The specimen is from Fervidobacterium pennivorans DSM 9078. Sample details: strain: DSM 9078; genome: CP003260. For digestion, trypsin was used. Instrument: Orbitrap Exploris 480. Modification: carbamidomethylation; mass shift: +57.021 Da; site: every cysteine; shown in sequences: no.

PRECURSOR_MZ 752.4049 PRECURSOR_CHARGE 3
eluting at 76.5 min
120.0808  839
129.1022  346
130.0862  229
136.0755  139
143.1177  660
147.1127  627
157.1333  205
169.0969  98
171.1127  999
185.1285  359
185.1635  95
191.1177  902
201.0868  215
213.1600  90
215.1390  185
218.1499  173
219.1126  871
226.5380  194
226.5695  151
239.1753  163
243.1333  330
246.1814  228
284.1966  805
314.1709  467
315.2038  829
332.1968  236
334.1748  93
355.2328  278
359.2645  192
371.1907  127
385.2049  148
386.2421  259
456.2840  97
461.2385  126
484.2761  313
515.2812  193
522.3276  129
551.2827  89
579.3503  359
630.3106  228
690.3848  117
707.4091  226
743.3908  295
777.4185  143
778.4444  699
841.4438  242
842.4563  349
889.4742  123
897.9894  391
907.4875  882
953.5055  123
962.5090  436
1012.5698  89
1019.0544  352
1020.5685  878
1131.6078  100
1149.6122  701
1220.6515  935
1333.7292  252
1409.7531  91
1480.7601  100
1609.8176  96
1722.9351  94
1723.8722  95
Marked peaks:
- y1 +K, 147.1127
- y2 +A, 218.1499
- y3 +P, 315.2038
- y4 +A, 386.2421
- y5 +E, 515.2812
- y6 +D, 630.3106
- y7 +L, 743.3908
- y8 +V, 842.4563
- y10 +AV, 1012.5698
- y15++, 777.4185
- y16++ +Q, 841.4438
- y17++ +L, 897.9894
- y18++ +E, 962.5090
- y19++ +L, 1019.0544
- b2 +AF, 219.1126
- b3 +L, 332.1968
- b4 +E, 461.2385
- y1-H2O, 129.1022
- y1-NH3, 130.0862
- y17-NH3++, 889.4742
- y18-H2O++, 953.5055
- b16-H2O, 1722.9351
- a2, 191.1177
- int ELQ, 371.1907
- int VDAV, 385.2049
- int LELQ, 484.2761
- imm(F), 120.0808
Match: AFLELQNGRVDAVVLDEAPAK
Confidence: 0.99
Modified residues: none
Chemical formula: C100H163N27O32
Calculated monoisotopic mass: 2254.1957 Da
Precursor error: -1.3 ppm
Intensity explained: 44%
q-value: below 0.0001
Protein match: Amino acid ABC transporter substrate-binding protein, PAAT family (Ferpe_1208, H9UCQ3)
Precursor neutral mass: 2254.193 Da
Specificity: one end was not made by the enzyme
Stretches of unproven order: A1-F2, N7-D11, A12-V13